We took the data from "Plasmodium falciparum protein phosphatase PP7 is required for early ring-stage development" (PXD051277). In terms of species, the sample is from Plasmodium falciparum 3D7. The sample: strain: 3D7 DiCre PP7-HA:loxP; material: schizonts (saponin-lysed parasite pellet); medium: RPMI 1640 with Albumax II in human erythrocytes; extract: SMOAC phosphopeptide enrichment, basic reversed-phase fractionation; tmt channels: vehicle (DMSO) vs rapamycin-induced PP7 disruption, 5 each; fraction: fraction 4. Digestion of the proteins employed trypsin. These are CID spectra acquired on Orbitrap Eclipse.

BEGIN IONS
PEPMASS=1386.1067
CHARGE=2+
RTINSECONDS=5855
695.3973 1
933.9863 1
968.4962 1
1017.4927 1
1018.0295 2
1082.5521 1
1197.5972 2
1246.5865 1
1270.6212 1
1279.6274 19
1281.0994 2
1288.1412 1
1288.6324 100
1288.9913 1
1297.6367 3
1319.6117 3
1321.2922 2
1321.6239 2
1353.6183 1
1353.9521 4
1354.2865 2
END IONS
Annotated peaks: y4 (695.3973)
Best hit: [Acetyl]-AS[Phospho]TEEVSQERSENS[Phospho]IQVSMTK[TMT6plex] (confidence 10%); or [Acetyl]-ASTEEVSQERS[Phospho]ENS[Phospho]IQVSMTK[TMT6plex] (confidence 10%); or [Acetyl]-ASTEEVS[Phospho]QERSENS[Phospho]IQVSMTK[TMT6plex] (confidence 5%); or [Acetyl]-AS[Phospho]TEEVSQERS[Phospho]ENSIQVSMTK[TMT6plex] (confidence 5%)
Positional isomers that this scan does not fully resolve.
Measured neutral mass: 2770.199 Da